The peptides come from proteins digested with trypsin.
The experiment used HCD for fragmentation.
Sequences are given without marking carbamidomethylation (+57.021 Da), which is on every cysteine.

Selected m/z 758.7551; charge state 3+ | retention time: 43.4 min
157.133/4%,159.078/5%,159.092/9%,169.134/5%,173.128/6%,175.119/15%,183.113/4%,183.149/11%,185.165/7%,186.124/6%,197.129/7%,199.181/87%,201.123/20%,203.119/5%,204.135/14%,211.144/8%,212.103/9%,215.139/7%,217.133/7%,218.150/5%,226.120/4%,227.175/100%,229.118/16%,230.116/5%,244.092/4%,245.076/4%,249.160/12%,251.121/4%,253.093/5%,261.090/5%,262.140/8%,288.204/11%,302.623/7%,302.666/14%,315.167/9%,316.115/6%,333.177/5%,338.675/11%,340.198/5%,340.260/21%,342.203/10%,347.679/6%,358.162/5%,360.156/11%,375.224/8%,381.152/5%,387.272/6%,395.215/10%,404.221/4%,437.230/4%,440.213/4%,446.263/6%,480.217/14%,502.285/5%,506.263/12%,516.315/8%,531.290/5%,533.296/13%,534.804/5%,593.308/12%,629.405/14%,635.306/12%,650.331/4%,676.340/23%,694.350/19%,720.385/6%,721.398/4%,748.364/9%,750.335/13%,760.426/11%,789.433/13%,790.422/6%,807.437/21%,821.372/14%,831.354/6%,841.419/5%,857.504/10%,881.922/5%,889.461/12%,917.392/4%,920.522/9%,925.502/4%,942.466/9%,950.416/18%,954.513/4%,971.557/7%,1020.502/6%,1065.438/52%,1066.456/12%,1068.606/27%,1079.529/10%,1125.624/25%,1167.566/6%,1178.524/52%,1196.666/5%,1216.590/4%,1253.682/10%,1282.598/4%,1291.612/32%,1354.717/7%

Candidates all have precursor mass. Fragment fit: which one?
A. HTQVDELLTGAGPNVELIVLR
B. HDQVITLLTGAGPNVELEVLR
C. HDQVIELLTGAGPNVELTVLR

HDQVITLLTGAGPNVELEVLR, candidate B. Matching b and y ions: 3 for A, 22 for B and 7 for C.

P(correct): 99%
Ions assigned: y(9) at 1068.606, y(10) at 1125.624, b(6)-H2O at 676.340, b(7) at 807.437, b(6) at 694.350, y(1) at 175.119, y(5) at 629.405, b(4) at 480.217, b(7)-H2O at 789.433, b(5) at 593.308, y(2) at 288.204, b(6)-H2O++ at 338.675, b(7)-H2O++ at 395.215, y(7) at 857.504, y(12) at 1253.682, int. VEL at 342.203, b(8) at 920.522, y(4) at 516.315, y(8) at 971.557, y(13) at 1354.717, b(7)-NH3 at 790.422, b(6)++ at 347.679, y(3) at 387.272, b(3) at 381.152, b(2) at 253.093, b(9)-H2O++ at 502.285, y(11) at 1196.666, b(10)-NH3++ at 531.290, y(9)++ at 534.804, int. PNVE at 440.213, y(8)-NH3 at 954.513, int. AGP at 226.120, b(7)++ at 404.221
Looks chimeric with: LLILDEADEMLDK [z=2] - b(2) at 227.175, y(2) at 262.140, b(3) at 340.260, y(3) at 375.224, y(4) at 506.263, y(5) at 635.306, y(6) at 750.335, y(7) at 821.372, y(8) at 950.416, y(9) at 1065.438, y(10) at 1178.524, y(11) at 1291.612